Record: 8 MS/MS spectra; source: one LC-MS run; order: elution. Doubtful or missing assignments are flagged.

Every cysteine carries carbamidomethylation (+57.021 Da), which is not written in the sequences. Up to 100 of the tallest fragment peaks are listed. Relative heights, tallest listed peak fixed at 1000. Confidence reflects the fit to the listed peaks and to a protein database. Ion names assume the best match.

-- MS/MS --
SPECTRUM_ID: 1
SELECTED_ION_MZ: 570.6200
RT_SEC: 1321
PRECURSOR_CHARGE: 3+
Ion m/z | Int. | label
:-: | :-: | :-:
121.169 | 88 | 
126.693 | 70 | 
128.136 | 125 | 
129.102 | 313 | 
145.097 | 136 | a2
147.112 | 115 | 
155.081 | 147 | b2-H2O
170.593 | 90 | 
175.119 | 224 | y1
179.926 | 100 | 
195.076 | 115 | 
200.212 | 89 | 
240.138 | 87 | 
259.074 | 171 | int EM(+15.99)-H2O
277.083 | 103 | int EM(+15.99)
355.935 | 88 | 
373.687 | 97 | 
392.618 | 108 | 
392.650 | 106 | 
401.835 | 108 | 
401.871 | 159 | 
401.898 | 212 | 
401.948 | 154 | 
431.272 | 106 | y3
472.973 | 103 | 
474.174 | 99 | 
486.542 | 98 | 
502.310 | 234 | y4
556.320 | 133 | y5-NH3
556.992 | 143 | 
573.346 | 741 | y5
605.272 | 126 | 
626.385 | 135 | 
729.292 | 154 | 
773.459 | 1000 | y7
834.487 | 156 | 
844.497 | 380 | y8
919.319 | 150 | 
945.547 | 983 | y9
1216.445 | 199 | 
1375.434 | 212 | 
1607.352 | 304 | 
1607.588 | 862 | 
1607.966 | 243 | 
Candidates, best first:
#1 ATEM(+15.99)STQTASLAAQKR (90%)
Precursor error: -1.9 ppm
Explained intensity: 46%
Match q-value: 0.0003
Observed mass: 1708.838 Da

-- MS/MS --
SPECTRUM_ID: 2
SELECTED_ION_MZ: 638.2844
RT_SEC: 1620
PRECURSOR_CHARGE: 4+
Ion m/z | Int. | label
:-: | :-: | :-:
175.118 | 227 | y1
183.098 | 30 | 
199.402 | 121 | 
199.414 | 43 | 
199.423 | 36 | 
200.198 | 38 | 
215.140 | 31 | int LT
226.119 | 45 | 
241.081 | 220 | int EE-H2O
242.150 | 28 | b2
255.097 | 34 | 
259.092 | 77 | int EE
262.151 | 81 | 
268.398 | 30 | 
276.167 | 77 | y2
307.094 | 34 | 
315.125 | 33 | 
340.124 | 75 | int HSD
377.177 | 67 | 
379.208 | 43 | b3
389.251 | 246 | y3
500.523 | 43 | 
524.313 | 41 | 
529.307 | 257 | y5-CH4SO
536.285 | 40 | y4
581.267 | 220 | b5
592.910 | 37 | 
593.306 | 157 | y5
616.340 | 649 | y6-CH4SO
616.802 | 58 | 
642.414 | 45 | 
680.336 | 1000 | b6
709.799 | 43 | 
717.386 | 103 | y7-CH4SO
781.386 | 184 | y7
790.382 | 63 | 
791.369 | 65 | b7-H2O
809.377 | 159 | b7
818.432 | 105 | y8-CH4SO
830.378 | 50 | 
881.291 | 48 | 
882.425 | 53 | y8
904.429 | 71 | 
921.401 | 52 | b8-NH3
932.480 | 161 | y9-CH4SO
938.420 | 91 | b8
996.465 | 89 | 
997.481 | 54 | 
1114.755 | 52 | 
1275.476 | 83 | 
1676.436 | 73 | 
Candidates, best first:
#1 IQHSDVEEEEDDKNTTSGM(+15.99)LTR (99%)
Precursor error: -4.0 ppm
Explained intensity: 75%
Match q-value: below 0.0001
Source protein: Ras-associating domain-containing protein (A0A3Q0KQU8)
Species: Schistosoma mansoni
Observed mass: 2549.108 Da

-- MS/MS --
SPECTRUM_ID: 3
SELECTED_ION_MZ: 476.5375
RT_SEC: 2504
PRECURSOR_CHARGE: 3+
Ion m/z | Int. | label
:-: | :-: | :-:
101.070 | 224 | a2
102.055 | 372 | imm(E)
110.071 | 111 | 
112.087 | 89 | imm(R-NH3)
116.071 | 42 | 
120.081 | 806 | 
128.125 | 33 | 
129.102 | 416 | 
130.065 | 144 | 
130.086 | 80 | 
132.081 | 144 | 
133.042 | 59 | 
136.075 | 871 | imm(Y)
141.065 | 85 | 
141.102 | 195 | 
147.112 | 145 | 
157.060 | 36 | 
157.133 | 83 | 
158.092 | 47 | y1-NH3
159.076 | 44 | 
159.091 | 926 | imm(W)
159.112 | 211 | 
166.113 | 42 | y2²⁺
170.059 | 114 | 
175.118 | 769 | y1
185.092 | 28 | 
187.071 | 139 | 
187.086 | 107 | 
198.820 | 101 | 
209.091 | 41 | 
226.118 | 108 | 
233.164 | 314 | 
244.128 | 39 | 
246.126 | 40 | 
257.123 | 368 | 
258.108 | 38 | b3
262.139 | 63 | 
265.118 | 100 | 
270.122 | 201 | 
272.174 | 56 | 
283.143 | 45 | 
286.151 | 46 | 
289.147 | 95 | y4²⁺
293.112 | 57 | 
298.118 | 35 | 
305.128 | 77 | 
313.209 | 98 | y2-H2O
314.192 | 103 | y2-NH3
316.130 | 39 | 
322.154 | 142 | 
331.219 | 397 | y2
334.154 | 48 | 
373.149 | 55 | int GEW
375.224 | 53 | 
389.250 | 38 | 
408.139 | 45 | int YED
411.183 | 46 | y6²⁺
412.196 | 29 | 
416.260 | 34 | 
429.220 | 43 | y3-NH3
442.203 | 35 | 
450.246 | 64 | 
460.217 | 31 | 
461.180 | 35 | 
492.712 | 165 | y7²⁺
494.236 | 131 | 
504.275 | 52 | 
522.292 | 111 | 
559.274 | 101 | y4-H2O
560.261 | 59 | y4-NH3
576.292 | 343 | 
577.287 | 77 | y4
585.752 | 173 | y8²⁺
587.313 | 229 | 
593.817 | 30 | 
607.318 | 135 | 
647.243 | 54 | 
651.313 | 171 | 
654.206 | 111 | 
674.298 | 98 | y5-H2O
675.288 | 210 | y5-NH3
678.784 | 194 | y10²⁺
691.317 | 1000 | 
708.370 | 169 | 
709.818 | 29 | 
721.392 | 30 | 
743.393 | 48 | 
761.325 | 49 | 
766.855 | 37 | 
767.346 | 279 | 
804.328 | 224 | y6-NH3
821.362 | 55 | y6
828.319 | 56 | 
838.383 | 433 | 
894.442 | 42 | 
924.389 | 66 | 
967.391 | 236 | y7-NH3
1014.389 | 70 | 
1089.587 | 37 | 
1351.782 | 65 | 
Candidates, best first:
#1 AGEWYEDMDRR (99%)
Precursor error: -2.0 ppm
Explained intensity: 39%
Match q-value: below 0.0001
Source protein: Pyruvate kinase (A0A3Q0KH21)
Species: Schistosoma mansoni
Observed mass: 1426.591 Da

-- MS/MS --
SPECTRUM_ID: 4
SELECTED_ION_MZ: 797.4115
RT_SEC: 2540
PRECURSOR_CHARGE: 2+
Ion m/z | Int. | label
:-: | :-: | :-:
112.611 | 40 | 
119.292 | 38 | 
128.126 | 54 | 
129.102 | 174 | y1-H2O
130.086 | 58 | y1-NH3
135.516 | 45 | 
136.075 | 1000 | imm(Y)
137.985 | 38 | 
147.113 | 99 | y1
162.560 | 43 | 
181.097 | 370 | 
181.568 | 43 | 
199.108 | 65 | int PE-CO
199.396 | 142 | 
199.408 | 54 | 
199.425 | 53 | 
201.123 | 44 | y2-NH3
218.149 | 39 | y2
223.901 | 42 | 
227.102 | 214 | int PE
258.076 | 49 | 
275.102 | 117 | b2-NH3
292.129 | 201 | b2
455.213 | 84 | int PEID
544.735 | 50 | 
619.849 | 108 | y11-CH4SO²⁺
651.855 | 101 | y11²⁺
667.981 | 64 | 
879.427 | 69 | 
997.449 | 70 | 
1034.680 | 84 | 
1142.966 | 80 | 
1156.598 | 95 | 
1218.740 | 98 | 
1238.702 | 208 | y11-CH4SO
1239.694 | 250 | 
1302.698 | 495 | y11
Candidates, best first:
#1 YQPEIDKM(+15.99)IELAK (90%)
Precursor error: -2.2 ppm
Explained intensity: 62%
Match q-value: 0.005
Source protein: Reticulon-like protein (A0A3Q0KD50)
Species: Schistosoma mansoni
Observed mass: 1592.808 Da

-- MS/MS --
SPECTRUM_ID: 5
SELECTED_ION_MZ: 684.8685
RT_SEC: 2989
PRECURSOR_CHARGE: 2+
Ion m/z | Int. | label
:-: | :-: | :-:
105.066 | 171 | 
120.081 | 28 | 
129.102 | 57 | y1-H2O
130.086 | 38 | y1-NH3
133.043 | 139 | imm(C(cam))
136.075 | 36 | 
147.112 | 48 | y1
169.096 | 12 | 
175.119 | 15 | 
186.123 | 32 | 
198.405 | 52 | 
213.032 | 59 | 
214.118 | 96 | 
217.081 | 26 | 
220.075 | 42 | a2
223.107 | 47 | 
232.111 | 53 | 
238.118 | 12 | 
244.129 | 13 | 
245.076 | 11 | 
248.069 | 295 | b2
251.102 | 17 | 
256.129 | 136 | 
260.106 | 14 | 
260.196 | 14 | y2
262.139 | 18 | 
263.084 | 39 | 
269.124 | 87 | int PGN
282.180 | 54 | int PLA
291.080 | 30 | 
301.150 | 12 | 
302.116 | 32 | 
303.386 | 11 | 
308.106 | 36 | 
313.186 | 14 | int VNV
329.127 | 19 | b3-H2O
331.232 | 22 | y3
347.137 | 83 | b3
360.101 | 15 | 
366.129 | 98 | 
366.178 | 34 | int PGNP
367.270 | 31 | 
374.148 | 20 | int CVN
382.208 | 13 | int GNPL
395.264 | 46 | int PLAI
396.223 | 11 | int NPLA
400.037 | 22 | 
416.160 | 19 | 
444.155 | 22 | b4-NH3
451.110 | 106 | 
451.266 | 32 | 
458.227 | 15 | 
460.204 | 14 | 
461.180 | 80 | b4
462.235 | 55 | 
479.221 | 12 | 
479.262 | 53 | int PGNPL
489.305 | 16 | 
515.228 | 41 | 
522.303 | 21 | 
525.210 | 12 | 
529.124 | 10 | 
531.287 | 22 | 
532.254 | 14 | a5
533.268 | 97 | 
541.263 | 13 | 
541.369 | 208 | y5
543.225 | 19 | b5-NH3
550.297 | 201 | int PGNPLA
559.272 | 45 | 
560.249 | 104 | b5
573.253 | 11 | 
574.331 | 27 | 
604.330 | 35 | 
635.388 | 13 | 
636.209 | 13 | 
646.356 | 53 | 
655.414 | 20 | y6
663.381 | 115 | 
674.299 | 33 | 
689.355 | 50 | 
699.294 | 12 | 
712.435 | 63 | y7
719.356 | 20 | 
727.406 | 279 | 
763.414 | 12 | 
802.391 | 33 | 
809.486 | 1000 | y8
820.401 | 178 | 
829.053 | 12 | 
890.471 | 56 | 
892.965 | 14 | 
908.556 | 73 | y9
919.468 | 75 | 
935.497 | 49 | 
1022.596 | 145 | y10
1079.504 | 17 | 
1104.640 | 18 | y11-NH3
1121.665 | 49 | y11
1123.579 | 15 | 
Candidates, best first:
#1 SCVNVPGNPLAIK (99%)
Precursor error: -0.5 ppm
Explained intensity: 52%
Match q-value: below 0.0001
Source protein: Ac45-VOA1_TM domain-containing protein (A0A5K4F373)
Species: Schistosoma mansoni
Observed mass: 1367.722 Da

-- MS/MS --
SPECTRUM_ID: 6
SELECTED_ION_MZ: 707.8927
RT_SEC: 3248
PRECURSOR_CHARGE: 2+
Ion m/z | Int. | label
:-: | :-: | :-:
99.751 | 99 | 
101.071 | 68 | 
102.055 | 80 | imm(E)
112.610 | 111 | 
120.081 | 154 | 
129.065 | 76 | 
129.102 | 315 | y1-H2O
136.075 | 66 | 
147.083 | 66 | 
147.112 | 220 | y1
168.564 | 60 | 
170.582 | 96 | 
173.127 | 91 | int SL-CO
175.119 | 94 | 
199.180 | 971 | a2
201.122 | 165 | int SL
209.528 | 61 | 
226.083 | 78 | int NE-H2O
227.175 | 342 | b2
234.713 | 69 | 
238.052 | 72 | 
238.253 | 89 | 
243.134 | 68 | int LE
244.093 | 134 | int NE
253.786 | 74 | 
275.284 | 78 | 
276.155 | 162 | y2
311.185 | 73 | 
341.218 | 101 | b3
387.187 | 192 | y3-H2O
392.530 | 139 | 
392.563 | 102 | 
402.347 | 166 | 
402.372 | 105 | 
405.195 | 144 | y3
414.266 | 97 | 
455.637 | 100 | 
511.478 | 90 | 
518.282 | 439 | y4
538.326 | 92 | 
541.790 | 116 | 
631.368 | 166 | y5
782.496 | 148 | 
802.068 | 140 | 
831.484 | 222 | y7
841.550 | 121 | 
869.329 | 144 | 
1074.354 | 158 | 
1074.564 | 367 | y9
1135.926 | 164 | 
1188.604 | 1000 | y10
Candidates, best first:
#1 LLNENSLLLEEK (99%)
Precursor error: -0.5 ppm
Explained intensity: 62%
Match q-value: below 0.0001
Source protein: FYVE-type domain-containing protein (A0A5K4FB48)
Species: Schistosoma mansoni
Observed mass: 1413.771 Da

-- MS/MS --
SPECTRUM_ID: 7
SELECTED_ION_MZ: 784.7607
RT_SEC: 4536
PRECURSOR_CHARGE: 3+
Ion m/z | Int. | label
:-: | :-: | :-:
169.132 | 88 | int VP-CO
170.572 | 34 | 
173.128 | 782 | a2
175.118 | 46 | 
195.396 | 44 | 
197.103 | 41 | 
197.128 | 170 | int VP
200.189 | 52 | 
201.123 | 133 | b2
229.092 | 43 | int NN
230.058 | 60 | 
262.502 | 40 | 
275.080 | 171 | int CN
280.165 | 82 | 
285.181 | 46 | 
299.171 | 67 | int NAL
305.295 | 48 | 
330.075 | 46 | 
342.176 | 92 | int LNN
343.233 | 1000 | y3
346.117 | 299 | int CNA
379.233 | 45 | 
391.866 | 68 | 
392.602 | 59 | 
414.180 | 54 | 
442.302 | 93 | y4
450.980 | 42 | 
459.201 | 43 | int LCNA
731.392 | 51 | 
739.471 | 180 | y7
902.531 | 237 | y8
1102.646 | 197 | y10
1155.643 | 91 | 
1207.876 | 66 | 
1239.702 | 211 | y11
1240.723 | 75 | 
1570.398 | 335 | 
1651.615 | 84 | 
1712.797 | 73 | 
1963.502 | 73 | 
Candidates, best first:
#1 SLCNALLNNLHTVYPLSVPVK (90%)
Precursor error: -2.9 ppm
Explained intensity: 70%
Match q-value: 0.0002
Observed mass: 2351.260 Da

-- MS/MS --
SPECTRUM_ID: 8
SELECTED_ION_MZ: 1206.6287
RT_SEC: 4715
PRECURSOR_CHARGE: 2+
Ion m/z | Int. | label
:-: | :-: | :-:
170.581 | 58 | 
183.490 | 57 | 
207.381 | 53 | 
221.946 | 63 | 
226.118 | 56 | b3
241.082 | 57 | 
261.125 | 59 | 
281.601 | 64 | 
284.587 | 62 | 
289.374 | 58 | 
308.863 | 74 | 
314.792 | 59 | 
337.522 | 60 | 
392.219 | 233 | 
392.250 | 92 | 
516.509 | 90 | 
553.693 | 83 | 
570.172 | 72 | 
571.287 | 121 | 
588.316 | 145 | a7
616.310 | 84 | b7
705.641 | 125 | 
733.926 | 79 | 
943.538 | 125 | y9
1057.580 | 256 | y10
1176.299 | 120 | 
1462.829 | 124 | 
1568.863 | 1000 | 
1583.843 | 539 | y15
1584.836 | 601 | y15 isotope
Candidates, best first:
#1 GPAGAYVVNPGSVWNGPELLSSLK (60%)
Observed mass: 2411.243 Da

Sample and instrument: The sample is from Schistosoma mansoni. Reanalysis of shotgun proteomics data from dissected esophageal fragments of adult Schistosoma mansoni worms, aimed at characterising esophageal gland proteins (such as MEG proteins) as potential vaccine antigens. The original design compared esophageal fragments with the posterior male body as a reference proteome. Sample details: material: esophageal fragment of adult worm; time: adult, 45 days after mouse infection. The digestion used trypsin. Acquisition was done on Q Exactive HF.